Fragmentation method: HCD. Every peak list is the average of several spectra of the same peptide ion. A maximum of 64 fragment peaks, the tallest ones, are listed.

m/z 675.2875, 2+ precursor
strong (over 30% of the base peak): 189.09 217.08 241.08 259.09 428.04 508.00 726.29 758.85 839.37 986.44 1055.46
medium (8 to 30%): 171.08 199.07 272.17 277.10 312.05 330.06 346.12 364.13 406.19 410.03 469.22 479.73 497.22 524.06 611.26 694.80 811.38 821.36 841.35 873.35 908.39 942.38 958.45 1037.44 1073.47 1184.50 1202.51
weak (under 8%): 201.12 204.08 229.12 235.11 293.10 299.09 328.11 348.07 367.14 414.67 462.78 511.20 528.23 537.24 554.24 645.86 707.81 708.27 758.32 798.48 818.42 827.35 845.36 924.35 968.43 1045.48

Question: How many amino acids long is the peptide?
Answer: 12 residues in total.

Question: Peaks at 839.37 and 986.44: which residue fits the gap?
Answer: The distance between the peaks is 147.07, which fits the residue mass of phenylalanine (F), 147.07.

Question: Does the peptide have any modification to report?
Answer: None to report.

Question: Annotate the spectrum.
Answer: {"b8": 839.37, "y2-H2O": 259.09, "SE internal": 217.08, "b9": 986.44, "b7": 726.29, "b10-H2O": 1055.46, "SE-CO internal": 189.09, "b10": 1073.47, "y3": 364.13, "a9": 958.45, "a8": 811.38, "y3-H2O": 346.12, "y2": 277.10, "b4": 497.22, "b11": 1202.51, "SE-H2O internal": 199.07, "b6": 611.26, "b11-H2O": 1184.50, "a4": 469.22, "b8-H2O": 821.36, "b2": 229.12, "b5": 554.24, "b7-H2O": 708.27, "b9-H2O": 968.43, "b10^2": 537.24, "a10": 1045.48, "FS internal": 235.11, "a2": 201.12, "y4": 511.20, "b10-H2O^2": 528.23, "HGGD internal": 367.14}

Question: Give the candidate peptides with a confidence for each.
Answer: IDMHGGDLFSEE (very high)

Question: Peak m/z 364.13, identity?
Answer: m/z 364.13 = y3; the last 3 residues (SEE), charge 1+.

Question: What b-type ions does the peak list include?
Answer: b2, b4, b5, b6, b7, b8, b9, b10 and b11.

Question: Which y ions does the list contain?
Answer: y2, y3 and y4.

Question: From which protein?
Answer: Cell shape-determining protein MreB (mreB, P0A9X4), residues 336 to 347.